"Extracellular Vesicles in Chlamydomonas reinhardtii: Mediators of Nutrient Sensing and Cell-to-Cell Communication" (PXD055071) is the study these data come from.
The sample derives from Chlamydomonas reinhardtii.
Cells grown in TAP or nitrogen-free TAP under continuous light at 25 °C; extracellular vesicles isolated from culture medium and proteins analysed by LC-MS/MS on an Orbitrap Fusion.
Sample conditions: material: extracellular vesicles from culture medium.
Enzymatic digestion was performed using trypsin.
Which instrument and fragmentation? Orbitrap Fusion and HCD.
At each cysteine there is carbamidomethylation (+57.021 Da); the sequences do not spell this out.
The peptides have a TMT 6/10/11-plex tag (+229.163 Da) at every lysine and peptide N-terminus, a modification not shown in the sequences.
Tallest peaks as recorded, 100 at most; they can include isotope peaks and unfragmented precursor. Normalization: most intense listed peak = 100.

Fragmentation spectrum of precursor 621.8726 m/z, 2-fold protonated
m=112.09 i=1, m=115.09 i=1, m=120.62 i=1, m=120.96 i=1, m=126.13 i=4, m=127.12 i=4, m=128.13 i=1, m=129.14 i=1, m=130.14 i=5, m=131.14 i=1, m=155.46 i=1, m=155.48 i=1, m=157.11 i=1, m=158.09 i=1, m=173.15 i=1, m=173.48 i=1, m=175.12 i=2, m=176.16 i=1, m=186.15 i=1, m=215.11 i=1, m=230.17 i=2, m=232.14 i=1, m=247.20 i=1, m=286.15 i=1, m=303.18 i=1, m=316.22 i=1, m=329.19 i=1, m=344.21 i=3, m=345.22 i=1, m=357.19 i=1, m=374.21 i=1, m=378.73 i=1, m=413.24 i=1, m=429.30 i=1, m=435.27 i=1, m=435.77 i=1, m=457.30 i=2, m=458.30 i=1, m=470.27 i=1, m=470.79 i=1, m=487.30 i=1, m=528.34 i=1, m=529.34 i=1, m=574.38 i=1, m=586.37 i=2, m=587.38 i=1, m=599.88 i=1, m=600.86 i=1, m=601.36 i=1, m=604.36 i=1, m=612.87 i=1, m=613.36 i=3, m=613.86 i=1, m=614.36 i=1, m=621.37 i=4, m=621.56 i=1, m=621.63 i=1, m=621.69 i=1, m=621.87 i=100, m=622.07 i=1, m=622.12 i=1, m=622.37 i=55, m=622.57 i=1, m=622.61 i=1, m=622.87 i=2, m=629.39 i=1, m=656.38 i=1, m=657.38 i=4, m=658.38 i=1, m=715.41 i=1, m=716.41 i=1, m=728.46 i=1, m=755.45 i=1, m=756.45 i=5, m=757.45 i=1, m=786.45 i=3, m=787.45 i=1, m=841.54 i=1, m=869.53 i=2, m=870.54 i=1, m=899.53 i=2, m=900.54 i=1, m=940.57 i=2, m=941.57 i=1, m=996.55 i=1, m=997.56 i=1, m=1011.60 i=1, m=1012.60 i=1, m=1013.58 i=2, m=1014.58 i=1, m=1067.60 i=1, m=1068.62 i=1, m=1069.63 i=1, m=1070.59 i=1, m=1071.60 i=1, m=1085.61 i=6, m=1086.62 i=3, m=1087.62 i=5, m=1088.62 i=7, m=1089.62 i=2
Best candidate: NLAEVIAAGR (confident)
Modified residues: only the fixed ones
Explained intensity: 84%
Bonds covered: 9 of 9
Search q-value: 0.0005
From protein: Uncharacterized protein (CHLRE_02g143050v5, A8J0R4)
Species: Chlamydomonas reinhardtii
Peak annotations:
  112.09 imm. R-NH3
  126.13 tag reporter
  127.12 tag reporter
  128.13 tag reporter
  129.14 tag reporter
  130.14 tag reporter
  131.14 tag reporter
  157.11 y1-H2O
  158.09 y1-NH3
  175.12 y1
  215.11 y2-NH3
  230.17 cleaved tag
  232.14 y2
  286.15 y3-NH3
  303.18 y3
  316.22 a1
  344.21 b1
  345.22 b1 13C
  357.19 y4-NH3
  374.21 y4
  413.24 int(LAEV)
  429.30 a2
  457.30 b2
  458.30 b2 13C
  470.27 y5-NH3
  487.30 y5
  528.34 b3
  529.34 b3 13C
  586.37 y6
  587.38 y6 13C
  612.87 precursor-H2O^2
  613.36 precursor-NH3^2
  613.86 precursor-NH3^2 13C
  614.36 precursor-NH3^2 13C2
  621.87 precursor^2
  622.37 precursor^2 13C
  622.87 precursor^2 13C2
  629.39 a4
  657.38 b4
  658.38 b4 13C
  715.41 y7
  716.41 y7 13C
  728.46 a5
  756.45 b5
  757.45 b5 13C
  786.45 y8
  787.45 y8 13C
  841.54 a6
  869.53 b6
  870.54 b6 13C
  899.53 y9
  900.54 y9 13C
  940.57 b7
  941.57 b7 13C
  1011.60 b8
  1012.60 b8 13C